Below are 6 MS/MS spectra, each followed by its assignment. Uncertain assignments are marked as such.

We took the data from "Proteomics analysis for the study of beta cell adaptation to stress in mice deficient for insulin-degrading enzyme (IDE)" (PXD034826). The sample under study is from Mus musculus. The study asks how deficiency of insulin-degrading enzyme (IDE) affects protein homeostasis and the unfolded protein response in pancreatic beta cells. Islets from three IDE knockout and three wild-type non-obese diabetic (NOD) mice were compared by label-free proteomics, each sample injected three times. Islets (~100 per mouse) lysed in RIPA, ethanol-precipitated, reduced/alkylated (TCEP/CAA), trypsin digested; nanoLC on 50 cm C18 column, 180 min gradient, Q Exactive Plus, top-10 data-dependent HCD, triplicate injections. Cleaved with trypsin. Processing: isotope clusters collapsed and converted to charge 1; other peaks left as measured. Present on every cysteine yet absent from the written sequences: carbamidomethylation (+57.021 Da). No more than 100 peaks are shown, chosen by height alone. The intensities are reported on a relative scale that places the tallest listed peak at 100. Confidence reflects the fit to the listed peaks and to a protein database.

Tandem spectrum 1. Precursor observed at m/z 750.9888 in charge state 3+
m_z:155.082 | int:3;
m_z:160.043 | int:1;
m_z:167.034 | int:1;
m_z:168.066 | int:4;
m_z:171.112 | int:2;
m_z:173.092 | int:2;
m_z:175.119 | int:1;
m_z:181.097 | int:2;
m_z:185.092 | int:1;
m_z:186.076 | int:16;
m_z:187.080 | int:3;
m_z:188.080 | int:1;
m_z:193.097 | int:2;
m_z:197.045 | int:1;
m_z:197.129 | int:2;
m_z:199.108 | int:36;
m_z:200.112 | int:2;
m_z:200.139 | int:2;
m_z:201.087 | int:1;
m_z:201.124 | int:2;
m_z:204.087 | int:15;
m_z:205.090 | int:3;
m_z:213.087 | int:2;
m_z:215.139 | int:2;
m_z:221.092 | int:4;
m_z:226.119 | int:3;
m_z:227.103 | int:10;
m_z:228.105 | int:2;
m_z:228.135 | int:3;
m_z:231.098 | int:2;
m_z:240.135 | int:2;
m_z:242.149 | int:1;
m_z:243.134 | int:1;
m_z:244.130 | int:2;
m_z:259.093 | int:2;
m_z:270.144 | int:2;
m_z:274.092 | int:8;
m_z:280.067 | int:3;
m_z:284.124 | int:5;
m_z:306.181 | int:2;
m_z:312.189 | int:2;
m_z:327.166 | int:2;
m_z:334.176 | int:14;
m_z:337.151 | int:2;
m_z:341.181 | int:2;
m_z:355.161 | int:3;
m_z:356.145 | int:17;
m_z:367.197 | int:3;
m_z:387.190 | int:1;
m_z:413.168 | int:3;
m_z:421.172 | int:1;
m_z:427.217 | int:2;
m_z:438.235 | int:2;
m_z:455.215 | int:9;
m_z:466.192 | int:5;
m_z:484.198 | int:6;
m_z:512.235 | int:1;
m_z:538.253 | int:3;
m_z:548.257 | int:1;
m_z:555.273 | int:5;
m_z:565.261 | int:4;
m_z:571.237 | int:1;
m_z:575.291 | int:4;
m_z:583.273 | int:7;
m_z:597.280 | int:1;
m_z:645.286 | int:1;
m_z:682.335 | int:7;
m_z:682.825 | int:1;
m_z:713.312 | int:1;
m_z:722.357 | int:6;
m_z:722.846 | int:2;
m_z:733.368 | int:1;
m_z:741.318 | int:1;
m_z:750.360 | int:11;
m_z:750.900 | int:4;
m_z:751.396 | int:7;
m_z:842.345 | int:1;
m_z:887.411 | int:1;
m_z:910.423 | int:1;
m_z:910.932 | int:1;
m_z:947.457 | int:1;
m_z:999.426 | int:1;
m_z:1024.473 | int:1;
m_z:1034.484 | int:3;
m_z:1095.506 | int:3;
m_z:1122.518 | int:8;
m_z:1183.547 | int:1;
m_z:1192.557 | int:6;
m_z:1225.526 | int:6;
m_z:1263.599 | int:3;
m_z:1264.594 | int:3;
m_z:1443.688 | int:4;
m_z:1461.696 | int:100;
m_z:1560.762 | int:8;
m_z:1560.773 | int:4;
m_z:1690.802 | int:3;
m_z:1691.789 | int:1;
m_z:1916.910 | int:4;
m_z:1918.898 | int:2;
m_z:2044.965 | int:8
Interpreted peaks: y6 = 682.34, y9 = 999.43, y11 = 1225.53, b2 = 201.09, b5 = 484.20, b8 = 713.31, b9 = 842.35, b5-H2O = 466.19, a2 = 173.09, a3 = 244.13
Sequence: EAAPDTGAEPSPEDSDPTYSSK - tentative

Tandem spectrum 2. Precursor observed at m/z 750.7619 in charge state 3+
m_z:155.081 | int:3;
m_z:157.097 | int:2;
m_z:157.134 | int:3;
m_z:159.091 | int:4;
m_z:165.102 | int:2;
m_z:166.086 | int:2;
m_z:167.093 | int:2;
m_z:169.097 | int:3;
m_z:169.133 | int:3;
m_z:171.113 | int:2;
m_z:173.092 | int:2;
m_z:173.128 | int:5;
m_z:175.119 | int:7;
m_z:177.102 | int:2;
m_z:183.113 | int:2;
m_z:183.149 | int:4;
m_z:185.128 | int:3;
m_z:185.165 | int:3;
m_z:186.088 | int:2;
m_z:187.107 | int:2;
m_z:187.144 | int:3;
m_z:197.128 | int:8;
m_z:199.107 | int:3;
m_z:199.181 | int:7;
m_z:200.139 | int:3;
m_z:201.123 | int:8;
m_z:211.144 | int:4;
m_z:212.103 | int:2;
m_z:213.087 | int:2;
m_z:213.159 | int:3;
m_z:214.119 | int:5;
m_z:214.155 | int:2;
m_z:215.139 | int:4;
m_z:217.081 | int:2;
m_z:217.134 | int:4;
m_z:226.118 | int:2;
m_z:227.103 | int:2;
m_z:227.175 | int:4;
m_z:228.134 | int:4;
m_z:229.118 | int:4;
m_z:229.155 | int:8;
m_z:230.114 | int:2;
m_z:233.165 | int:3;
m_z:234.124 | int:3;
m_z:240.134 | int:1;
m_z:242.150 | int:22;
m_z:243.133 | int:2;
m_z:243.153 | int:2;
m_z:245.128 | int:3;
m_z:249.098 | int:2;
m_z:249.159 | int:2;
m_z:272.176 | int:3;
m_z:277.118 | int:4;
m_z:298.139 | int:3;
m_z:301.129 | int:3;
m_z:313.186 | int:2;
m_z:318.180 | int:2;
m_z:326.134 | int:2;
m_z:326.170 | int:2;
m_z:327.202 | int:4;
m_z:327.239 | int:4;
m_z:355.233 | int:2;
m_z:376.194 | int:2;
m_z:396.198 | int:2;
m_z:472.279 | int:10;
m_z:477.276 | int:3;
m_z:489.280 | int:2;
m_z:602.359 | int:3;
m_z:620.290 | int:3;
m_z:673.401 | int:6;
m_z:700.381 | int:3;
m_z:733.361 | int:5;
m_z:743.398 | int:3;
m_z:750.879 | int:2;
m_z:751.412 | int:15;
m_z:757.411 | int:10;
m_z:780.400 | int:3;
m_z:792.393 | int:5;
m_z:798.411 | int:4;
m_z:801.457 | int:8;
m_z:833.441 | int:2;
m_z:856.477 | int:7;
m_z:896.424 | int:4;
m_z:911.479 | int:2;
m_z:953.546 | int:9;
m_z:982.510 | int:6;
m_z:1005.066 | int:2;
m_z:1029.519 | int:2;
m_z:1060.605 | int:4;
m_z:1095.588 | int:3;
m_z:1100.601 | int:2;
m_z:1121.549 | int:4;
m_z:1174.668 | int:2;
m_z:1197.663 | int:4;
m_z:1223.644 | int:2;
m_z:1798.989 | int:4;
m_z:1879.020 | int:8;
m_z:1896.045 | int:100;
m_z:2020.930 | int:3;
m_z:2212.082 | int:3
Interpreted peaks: y1 = 175.12, y3 = 376.19, y4 = 489.28, y5 = 602.36, y6 = 673.40, y7 = 801.46, y16^2 = 856.48, y17 = 1798.99, y18 = 1896.05, y19^2 = 1005.07, b3 = 242.15, b4 = 355.23, y18-NH3 = 1879.02, a3 = 214.16, a4 = 327.24, internal-AIQ = 313.19, b3 iso1 = 243.15
Sequence: AGLLPSGPRPGYVAIQALLSNR - good

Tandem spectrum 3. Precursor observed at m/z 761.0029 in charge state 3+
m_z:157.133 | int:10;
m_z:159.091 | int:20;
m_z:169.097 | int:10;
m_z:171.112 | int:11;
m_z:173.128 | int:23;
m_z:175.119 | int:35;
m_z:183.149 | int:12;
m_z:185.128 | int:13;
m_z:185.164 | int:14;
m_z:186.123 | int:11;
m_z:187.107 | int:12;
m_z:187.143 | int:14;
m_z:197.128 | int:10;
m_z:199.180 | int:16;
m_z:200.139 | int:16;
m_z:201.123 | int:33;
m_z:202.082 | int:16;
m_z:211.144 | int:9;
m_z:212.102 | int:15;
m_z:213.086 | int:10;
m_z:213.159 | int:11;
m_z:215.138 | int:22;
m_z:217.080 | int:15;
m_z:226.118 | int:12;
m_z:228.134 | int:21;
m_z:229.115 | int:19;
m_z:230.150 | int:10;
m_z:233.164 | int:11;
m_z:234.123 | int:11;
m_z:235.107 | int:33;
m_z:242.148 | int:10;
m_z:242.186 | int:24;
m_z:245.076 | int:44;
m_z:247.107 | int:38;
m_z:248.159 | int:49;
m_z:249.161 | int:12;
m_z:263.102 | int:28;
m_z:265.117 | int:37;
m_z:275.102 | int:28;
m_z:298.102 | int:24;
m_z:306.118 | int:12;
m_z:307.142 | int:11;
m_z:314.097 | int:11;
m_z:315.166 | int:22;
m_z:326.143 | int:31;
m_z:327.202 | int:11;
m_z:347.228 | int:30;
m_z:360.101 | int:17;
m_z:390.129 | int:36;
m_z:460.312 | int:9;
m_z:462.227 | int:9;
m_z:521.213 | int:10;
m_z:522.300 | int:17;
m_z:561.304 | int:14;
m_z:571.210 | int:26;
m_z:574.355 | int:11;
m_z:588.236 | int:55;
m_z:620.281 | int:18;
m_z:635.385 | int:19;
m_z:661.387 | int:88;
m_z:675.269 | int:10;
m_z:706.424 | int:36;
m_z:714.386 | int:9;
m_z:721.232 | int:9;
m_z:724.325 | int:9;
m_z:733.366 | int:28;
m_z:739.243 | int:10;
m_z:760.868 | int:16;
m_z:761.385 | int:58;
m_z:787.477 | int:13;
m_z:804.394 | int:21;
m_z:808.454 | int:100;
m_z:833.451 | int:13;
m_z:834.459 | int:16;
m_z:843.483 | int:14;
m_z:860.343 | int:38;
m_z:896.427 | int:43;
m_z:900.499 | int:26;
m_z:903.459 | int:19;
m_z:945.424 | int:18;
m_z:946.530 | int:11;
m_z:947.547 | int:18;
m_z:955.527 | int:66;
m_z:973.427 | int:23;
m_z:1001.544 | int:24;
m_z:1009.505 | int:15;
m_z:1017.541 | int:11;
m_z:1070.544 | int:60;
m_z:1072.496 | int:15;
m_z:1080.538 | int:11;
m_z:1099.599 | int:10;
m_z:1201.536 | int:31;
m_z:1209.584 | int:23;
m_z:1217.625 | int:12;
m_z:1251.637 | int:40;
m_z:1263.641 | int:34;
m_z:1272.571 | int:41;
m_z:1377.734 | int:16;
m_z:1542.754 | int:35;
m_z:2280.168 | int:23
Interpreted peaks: y2 = 248.16, y3 = 347.23, y4 = 460.31, y5 = 574.36, y6 = 661.39, y7 = 808.45, y8 = 955.53, y9 = 1070.54, y10 = 1217.63, y14 = 1542.75, b6 = 739.24, y2-H2O = 230.15, b2-H2O = 275.10, b3-H2O = 390.13, b6-H2O = 721.23, a2 = 265.12, internal-PGG = 212.10, internal-SNL = 315.17, internal-PGGN = 326.14, internal-NLV = 327.20, internal-DED = 360.10, internal-PGGNFD = 588.24, y2 iso1 = 249.16
Sequence: EYDEDSPGGNFDFFSNLVTK - firm

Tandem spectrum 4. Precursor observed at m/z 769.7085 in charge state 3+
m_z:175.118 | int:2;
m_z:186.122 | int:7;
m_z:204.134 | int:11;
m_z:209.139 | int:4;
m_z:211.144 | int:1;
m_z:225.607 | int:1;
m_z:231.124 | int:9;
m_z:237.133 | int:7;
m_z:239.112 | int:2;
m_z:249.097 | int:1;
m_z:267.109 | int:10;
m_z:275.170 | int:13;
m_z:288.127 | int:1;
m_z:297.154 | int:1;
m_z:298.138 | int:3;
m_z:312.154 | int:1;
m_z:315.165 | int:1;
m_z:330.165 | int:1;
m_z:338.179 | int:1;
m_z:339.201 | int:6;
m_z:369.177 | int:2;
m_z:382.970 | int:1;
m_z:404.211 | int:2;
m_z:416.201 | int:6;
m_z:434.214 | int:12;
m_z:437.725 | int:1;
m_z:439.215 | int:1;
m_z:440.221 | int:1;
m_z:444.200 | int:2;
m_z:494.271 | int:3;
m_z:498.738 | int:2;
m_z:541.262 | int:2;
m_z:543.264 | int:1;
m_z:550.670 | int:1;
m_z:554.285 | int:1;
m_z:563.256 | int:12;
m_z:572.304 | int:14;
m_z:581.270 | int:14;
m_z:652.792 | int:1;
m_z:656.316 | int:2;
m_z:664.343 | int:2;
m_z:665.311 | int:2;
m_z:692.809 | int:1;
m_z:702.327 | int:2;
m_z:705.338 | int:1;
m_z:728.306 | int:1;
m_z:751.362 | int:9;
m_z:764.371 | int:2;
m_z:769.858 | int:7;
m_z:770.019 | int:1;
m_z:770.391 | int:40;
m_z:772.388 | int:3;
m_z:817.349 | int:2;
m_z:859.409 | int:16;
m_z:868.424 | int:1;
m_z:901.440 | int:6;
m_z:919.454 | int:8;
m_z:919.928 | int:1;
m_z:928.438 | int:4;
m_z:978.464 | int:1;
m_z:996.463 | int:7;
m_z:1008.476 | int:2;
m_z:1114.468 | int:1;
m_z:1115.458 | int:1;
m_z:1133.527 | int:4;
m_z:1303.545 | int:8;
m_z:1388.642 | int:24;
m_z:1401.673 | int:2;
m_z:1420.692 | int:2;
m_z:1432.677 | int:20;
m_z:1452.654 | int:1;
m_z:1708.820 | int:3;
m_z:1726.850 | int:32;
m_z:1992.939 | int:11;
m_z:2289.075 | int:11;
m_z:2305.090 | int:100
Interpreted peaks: y2 = 204.13, y3 = 275.17, y4 = 404.21, y6 = 572.30, y8 = 772.39, y9 = 859.41, y10 = 996.46, y10^2 = 498.74, y11 = 1133.53, y14 = 1388.64, y17 = 1726.85, y18^2 = 928.44, y19 = 1992.94, b3 = 315.17, b5 = 581.27, b8 = 919.45, b12^2 = 656.32, b16^2 = 868.42, y2-H2O = 186.12, y6-H2O = 554.29, y10-H2O = 978.46, y17-H2O = 1708.82, y18-NH3^2 = 919.93, b3-H2O = 297.15, b3-NH3 = 298.14, b4-H2O = 434.21, b5-H2O = 563.26, b8-H2O = 901.44, b10-H2O^2 = 543.26, b19-NH3^2 = 1008.48, internal-PL = 211.14, internal-HE-CO = 239.11, internal-HE-H2O = 249.10, internal-HE = 267.11, internal-PLQ = 339.20, internal-AEPA = 369.18
Sequence: EGKHEPLQPSAHHSAEPAEAGK - firm

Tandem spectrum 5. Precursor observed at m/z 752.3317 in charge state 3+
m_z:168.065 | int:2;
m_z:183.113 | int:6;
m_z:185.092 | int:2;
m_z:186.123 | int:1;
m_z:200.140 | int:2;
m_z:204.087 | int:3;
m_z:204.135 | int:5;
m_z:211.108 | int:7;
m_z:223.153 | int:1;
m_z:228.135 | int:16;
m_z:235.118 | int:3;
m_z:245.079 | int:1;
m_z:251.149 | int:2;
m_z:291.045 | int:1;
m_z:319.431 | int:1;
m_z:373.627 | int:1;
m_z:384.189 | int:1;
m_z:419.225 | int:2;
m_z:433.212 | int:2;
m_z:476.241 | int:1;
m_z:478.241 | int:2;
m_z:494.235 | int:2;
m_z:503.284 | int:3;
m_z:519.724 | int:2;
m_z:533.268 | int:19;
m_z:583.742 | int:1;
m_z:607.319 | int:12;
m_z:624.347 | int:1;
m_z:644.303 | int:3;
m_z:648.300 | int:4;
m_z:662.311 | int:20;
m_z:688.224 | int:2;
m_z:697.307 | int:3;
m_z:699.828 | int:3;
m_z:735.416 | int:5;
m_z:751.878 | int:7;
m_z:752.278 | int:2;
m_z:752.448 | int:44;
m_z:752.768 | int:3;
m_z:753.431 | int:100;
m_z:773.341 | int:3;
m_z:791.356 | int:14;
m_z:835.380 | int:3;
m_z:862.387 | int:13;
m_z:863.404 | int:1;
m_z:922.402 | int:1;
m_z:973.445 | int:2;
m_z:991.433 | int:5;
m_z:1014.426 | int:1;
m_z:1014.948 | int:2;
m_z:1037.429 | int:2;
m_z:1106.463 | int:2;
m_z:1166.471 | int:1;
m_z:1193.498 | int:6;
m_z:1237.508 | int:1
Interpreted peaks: y2 = 204.14, y4 = 419.23, y5 = 476.24, y6 = 533.27, y7 = 662.31, y8 = 791.36, y9 = 862.39, y10 = 991.43, y11 = 1106.46, y12 = 1193.50, y20^2 = 1014.43, b2 = 228.14, b13^2 = 697.31, y2-H2O = 186.12, y7-H2O = 644.30, y8-H2O = 773.34, b2-NH3 = 211.11, b9-H2O = 973.45, a2 = 200.14, internal-PH = 235.12, internal-DE = 245.08, internal-PHKD = 478.24
Sequence: LNPHKDNDGASDEAEEGGSQGK - firm

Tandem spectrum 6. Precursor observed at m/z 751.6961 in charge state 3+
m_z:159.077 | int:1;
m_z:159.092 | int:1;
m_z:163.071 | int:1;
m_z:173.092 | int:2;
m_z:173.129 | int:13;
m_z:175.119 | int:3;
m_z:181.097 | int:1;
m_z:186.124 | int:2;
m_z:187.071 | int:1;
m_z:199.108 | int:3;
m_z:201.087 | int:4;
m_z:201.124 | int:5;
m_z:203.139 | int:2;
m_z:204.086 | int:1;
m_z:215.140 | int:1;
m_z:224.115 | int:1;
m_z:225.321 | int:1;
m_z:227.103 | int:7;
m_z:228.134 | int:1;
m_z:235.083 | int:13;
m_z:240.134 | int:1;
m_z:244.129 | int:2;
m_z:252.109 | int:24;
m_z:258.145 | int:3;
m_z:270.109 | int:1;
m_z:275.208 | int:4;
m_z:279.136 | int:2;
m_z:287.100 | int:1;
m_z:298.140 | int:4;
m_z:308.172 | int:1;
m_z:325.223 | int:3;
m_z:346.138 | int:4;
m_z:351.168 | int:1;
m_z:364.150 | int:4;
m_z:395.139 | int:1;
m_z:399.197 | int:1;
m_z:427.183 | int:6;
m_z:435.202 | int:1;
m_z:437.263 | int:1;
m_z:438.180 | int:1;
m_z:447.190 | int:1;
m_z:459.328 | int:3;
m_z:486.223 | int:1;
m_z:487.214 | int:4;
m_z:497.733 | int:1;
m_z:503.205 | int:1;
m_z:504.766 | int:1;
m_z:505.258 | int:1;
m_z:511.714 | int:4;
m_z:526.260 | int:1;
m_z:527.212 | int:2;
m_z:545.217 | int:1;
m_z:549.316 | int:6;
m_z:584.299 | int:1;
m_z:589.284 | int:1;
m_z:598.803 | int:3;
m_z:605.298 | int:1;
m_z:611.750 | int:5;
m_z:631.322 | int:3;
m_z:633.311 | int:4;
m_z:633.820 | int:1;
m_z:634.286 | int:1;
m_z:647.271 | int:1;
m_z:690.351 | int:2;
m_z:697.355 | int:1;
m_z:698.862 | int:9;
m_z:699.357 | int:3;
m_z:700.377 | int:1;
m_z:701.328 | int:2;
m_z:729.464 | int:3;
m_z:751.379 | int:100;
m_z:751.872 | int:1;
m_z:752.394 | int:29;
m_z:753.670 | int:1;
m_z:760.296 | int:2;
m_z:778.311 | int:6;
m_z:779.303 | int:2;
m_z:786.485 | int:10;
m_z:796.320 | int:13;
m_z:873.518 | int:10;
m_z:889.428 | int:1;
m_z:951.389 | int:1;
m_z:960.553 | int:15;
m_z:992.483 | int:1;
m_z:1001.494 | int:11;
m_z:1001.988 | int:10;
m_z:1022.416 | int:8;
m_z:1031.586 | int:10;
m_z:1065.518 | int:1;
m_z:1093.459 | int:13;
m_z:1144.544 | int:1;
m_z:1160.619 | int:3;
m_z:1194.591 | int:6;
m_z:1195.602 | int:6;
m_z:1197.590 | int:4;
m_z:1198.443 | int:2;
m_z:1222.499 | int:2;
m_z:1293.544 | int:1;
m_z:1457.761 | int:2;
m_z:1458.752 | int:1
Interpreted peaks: y2 = 275.21, y4 = 459.33, y8 = 729.46, y9 = 786.49, y10 = 873.52, y10^2 = 437.26, y11 = 960.55, y12 = 1031.59, y13 = 1160.62, y16 = 1457.76, y22^2 = 1001.49, b2 = 252.11, b8 = 796.32, b9^2 = 447.19, b10 = 1022.42, b10^2 = 511.71, b11 = 1093.46, b12 = 1222.50, b12^2 = 611.75, b13 = 1293.54, b13^2 = 647.27, y22-H2O^2 = 992.48, b2-NH3 = 235.08, b8-H2O = 778.31, b8-NH3 = 779.30, b9-H2O^2 = 438.18, b10-NH3^2 = 503.21, a2 = 224.12, internal-AS = 159.08, internal-EA-CO = 173.09, internal-PE-CO = 199.11, internal-EA = 201.09, internal-PE = 227.10, internal-GVA = 228.13, internal-PEA = 298.14, internal-PEAE = 427.18, internal-PGSDTS = 545.22, y22^2 iso1 = 1001.99, y16 iso1 = 1458.75
Sequence: NHPGSDTSPEAEASSGGGGVALKK - firm